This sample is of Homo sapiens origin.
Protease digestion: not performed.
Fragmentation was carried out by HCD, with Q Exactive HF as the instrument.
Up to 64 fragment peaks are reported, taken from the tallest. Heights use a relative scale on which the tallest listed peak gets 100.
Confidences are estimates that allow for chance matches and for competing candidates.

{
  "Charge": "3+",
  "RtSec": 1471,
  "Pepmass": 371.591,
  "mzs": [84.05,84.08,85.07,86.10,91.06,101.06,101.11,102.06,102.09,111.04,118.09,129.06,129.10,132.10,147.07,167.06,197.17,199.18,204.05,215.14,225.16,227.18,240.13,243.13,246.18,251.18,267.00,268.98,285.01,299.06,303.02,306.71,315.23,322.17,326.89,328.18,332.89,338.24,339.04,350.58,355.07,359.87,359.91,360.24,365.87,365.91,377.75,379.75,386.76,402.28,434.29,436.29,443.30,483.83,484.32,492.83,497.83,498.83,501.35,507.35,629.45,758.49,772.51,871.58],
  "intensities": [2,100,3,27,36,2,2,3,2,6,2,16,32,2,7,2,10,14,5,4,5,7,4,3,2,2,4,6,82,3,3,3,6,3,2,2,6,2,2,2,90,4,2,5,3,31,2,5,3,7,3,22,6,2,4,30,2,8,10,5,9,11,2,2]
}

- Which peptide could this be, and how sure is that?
  - KLLEKVRKV (confidence 99%)

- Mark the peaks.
  m/z 84.05: immonium E-H2O
m/z 84.08: immonium K-NH3
m/z 86.10: immonium L/I
m/z 101.11: a1
m/z 102.06: immonium E
m/z 118.09: y1
m/z 225.16: b2-NH3
m/z 246.18: y2
m/z 251.18: y4++
m/z 306.71: y5-NH3++
m/z 315.23: y5++
m/z 338.24: b3-NH3
m/z 365.91: parent-NH3+++
m/z 379.75: y6++
m/z 402.28: y3
m/z 434.29: b7++
m/z 436.29: y7++
m/z 483.83: y8-H2O++
m/z 484.32: y4-NH3
m/z 492.83: y8++
m/z 501.35: y4
m/z 629.45: y5
m/z 758.49: y6
m/z 871.58: y7